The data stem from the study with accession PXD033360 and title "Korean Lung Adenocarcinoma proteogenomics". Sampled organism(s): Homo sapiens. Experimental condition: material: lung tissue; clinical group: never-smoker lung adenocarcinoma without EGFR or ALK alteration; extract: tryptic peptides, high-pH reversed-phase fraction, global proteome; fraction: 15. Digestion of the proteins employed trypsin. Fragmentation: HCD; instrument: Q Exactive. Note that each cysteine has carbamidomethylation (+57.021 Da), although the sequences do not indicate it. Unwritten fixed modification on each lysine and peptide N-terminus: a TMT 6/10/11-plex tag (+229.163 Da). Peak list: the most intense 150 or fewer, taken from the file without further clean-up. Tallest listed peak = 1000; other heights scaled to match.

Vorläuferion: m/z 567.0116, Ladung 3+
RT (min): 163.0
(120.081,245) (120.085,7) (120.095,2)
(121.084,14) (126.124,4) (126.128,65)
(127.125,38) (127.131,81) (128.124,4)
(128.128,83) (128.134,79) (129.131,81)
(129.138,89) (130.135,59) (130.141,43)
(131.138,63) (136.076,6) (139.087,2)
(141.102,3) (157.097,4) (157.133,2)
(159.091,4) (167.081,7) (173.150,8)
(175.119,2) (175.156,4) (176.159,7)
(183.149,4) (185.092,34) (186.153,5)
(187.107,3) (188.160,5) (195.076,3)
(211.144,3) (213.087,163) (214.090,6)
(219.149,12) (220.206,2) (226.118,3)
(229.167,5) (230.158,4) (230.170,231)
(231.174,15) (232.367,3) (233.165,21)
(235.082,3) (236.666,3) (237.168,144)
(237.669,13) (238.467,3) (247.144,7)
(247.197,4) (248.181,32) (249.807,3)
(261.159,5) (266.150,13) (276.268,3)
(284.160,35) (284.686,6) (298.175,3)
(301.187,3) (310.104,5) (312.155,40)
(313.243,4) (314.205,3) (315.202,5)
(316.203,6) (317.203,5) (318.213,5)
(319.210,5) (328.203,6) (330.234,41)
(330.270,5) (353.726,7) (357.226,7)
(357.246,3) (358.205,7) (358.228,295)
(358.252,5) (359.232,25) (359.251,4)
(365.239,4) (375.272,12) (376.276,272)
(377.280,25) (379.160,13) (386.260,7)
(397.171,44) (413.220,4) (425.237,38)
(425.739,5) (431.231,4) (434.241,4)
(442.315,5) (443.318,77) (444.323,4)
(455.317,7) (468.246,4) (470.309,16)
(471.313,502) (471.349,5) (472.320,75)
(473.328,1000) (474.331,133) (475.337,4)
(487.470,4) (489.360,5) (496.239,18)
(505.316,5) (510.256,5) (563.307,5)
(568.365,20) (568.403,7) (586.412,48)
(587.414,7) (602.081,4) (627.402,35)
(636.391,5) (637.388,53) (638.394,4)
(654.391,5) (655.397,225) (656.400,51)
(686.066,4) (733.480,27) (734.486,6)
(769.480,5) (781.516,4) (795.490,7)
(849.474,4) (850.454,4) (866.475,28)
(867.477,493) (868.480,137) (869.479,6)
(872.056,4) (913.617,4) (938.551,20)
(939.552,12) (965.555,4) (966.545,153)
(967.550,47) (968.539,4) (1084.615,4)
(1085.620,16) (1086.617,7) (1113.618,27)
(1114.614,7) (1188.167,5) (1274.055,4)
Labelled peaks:
y1 +K	376.276
y2 +P	473.328
y2^2+	237.168
y3 +L	586.412
y4 +F	733.480
b1 +Q	358.228
b2 +I	471.313
b4 +PS	655.397
b6 +PD	867.477
b7 +V	966.545
b8 +F	1113.618
y2-H2O	455.317
y3-H2O	568.403
b4-H2O	637.388
b6-H2O	849.474
b6-NH3	850.454
a1	330.234
a2	443.318
a4	627.402
a7	938.551
a8	1085.620
internal PS-CO	157.097
internal PS-H2O	167.081
internal IP-CO	183.149
internal PS	185.092
internal IP	211.144
internal PD	213.087
internal VF-CO	219.149
internal FL-CO	233.165
internal VF	247.144
internal FL	261.159
internal IPS	298.175
internal PDV	312.155
internal PSPD	397.171
internal PSPDV	496.239
imm(F)	120.081
tag ion	230.170
reporter ion	126.124
reporter ion	126.128
reporter ion	127.125
reporter ion	127.131
reporter ion	128.124
reporter ion	128.128
reporter ion	128.134
reporter ion	129.131
reporter ion	129.138
reporter ion	130.135
reporter ion	130.141
reporter ion	131.138
imm(F) M+1	121.084
internal PD M+1	214.090
tag ion M+1	231.174
y2^2+ M+1	237.669
b1 M+1	359.232
y1 M+1	377.280
a2 M+1	444.323
b2 M+1	472.320
y2 M+1	474.331
y2 M+2	475.337
y3 M+1	587.414
b4-H2O M+1	638.394
b4 M+1	656.400
y4 M+1	734.486
b6 M+1	868.480
b6 M+2	869.479
a7 M+1	939.552
b7 M+1	967.550
a8 M+1	1086.617
b8 M+1	1114.614
Possible sequences:
  QIPSPDVFLPK | 0.99
Mods: only the fixed ones; Chemical formula: C75[13C]8H133N15[15N]2O20; Matched intensity: 91%; Cleavages seen: 8 of 10; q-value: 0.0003; From protein: Plasma membrane calcium-transporting ATPase 4 (ATP2B4, P23634); Species: Homo sapiens; Measured neutral mass: 1698.013 Da; Residues the ladder does not order: P3-S4, P5-D6